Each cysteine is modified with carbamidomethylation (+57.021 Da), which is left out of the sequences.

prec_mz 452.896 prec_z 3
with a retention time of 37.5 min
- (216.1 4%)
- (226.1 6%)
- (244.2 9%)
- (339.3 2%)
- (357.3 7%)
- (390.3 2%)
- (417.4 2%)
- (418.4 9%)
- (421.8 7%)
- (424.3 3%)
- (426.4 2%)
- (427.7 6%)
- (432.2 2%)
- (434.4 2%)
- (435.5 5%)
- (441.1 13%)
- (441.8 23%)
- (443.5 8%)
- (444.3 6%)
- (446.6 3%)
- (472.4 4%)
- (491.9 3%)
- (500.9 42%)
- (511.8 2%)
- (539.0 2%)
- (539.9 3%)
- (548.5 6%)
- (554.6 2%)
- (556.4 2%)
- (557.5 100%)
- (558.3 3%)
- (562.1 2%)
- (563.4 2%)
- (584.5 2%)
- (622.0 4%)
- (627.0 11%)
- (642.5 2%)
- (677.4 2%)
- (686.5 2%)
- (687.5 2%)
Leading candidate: NELGTTALHDASK (99%)
Monoisotopic mass: 1355.6681 Da; Intensity explained: 57%; Precursor neutral mass: 1355.666 Da; Residues whose order the peaks leave open: T6-A7, L8-K13
Peak labels: y5 or y11++ 557.5; y10++ 500.9; b2 244.2; y8++ 421.8; b3 357.3; b2-H2O 226.1; y12++ 622.0; y9++ 472.4; b7 687.5

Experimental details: The sample was sourced from Magallana gigas. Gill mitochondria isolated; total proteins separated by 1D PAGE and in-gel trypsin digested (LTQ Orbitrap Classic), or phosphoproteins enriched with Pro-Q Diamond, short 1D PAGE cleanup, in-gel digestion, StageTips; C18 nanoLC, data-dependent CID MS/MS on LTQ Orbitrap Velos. Digestion protease: trypsin. The fragments were produced by CID. Low-resolution MS/MS; allow 0.5 m/z on fragment masses.